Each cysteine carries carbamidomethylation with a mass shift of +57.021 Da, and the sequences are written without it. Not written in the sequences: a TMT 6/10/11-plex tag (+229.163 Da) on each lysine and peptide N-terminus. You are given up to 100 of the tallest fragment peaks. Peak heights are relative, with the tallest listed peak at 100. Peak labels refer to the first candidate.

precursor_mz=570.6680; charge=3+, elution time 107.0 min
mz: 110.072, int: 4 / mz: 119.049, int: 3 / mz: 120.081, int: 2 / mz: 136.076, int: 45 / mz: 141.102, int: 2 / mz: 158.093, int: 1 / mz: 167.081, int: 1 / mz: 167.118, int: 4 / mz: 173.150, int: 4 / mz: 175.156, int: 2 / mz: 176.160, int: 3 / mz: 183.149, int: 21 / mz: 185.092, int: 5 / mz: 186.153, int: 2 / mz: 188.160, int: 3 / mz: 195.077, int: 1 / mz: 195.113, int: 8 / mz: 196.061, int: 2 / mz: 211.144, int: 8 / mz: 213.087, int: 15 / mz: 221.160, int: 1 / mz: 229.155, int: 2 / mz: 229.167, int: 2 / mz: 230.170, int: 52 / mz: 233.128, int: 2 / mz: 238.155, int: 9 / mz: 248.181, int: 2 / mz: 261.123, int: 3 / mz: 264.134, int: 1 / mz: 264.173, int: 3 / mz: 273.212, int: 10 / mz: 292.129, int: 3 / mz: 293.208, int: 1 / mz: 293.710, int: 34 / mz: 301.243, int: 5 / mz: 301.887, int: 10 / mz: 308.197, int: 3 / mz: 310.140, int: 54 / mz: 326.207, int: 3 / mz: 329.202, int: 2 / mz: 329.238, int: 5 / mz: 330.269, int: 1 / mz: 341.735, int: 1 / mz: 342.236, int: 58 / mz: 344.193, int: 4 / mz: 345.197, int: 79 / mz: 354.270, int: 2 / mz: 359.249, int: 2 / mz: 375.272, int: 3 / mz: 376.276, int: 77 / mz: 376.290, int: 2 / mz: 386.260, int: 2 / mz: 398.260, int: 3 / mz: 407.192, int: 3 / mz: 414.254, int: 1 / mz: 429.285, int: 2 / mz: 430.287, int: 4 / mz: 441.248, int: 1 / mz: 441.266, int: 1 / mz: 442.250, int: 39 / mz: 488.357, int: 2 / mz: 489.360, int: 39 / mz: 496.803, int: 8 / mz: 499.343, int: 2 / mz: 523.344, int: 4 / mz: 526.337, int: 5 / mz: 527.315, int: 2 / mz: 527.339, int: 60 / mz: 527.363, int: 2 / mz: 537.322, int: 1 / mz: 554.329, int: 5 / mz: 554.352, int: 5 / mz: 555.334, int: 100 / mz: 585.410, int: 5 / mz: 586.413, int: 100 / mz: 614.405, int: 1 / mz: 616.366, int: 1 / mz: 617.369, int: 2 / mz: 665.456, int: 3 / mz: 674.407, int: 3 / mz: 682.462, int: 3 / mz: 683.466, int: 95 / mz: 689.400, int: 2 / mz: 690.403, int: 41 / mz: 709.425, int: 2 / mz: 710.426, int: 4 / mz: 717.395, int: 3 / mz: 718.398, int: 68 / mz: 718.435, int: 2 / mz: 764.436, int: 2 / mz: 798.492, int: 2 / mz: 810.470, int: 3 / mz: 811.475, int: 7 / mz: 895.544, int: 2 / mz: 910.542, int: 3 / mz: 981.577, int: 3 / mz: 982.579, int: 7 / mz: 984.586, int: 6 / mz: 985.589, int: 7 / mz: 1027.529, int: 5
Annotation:
- imm Y, 136.076
- int(PP-28), 167.118
- int(PI-28), 183.149
- int(PD-28), 185.092
- int(PP), 195.113
- int(PI), 211.144
- int(PD), 213.087
- whole tag, 230.170
- int(YP-28), 233.128
- int(YP), 261.123
- y(3)^2+, 293.710
- int(PPI), 308.197
- int(PPD), 310.140
- y(4)^2+, 342.236
- b(1), 345.197
- y(1)-17, 359.249
- y(1), 376.276
- int(PPDP), 407.192
- a(2), 414.254
- b(2), 442.250
- y(2), 489.360
- y(7)^2+, 496.803
- a(3), 527.339
- b(3)-18, 537.322
- b(3), 555.334
- y(3), 586.413
- y(4)-18, 665.456
- y(4), 683.466
- a(4), 690.403
- b(4), 718.398
- y(5), 798.492
- y(6), 895.544
- b(7), 1027.529
Match: DPIYPPDPPIK
Assignment confidence: firm
Modifications: only the fixed ones; Formula: C76[13C]8H130N14[15N]2O21; Calculated monoisotopic mass: 1708.9806 Da; Share of listed intensity explained: 83%; Bonds covered: 10 of 10; Protein's organism: Mus musculus; Residues the ladder does not order: none

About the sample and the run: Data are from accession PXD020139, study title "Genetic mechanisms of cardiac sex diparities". Species sampled: Mus musculus. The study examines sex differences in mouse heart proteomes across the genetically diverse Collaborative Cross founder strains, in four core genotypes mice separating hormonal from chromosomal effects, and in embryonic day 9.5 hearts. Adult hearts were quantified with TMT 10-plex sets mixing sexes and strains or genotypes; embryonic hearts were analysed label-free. Conditions of this sample: material: heart; mixed conditions: sexes and strains or genotypes in one TMT set; fraction: 3. Proteolysis was carried out with trypsin. Setup: Q Exactive HF, HCD.